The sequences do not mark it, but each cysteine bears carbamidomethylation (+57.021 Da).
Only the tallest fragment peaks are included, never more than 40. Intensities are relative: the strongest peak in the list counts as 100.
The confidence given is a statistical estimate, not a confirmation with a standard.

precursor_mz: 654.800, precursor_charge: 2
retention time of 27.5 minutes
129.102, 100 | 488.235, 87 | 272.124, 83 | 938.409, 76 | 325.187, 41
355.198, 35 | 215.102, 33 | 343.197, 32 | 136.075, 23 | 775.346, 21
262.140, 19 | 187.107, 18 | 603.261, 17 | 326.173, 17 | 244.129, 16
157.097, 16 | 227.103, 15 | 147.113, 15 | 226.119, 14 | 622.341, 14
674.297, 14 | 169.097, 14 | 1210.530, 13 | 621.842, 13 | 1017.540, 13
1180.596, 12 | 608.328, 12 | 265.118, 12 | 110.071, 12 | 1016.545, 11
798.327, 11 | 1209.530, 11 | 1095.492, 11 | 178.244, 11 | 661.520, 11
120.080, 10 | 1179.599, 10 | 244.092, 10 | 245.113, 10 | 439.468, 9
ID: VDGVYTADPEKD [almost certain, 99%]
Modifications: none
Calculated monoisotopic mass: 1307.5881 Da
Matched intensity: 67%
Bond coverage: 9 of 11
Source protein: Uridylate kinase (pyrH, A0A2D3LJI7)
Residues: 162-173
Measured neutral mass: 1307.585 Da
Termini: one end was not made by the enzyme
Residues the ladder does not order: P9-E10, K11-D12
Peaks accounted for:
internal GV-CO: 129.102
y4: 488.235
b3: 272.124
y8: 938.409
internal PEK: 355.198
b2: 215.102
Imm-Y: 136.075
y7: 775.346
y2: 262.140
a2: 187.107
y5: 603.261
a3: 244.129
internal GV: 157.097
internal PE: 227.103
y6: 674.297
y11 isotope: 1210.530
internal YT: 265.118
y11: 1209.530
y2-NH3: 245.113

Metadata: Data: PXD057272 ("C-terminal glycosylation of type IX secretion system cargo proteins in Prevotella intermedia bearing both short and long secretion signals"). The origin of the sample is Prevotella intermedia ATCC 25611 = DSM 20706. Proteolytic enzyme: trypsin. Recorded on Orbitrap Fusion Lumos.